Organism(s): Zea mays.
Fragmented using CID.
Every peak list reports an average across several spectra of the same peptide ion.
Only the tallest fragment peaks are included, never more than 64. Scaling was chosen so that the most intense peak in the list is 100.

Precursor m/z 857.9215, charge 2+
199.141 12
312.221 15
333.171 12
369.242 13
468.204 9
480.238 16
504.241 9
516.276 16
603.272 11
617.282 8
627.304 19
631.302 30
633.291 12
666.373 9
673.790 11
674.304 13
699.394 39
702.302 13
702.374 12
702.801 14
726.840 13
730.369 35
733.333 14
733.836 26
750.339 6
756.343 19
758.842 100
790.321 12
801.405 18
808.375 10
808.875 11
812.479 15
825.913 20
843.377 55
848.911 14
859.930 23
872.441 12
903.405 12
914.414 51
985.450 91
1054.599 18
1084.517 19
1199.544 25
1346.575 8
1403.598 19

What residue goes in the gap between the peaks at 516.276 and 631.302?
The residue mass of aspartate (D) is 115.027, which matches the gap of 115.026.

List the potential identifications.
VVIGM(+15.99)DVAASEFFGEK
How sure: 99%
Close rivals: none

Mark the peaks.
758.84 → y14^2
985.45 → y9
843.38 → y7
914.41 → y8
730.37 → b7
631.30 → b6
1199.54 → y11
825.91 → parent-CH4SO^2
1084.52 → y10
756.34 → y6
1403.60 → y13
627.30 → y5
801.41 → b8
480.24 → y4
516.28 → b5
312.22 → b3
848.91 → parent-H2O^2
702.80 → y13^2 isotope
702.30 → y13^2
369.24 → b4
726.84 → y14-CH4SO^2
702.37 → a7
199.14 → b2
333.17 → y3
872.44 → b9
673.79 → y12^2
808.88 → y15^2 isotope
808.38 → y15^2
666.37 → b7-CH4SO
1346.58 → y12

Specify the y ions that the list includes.
y3, y4, y5, y6, y7, y8, y9, y10, y11, y12, y13, y14 and y15.

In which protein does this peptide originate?
Enolase 1 (ENO1, P26301), residues 246 to 261.

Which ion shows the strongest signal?
It is y14^2 at m/z 758.842: the last 14 residues (IGMDVAASEFFGEK), charge 2+.

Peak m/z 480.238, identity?
Peak m/z 480.238 -> y4: the last 4 residues (FGEK), charge 1+.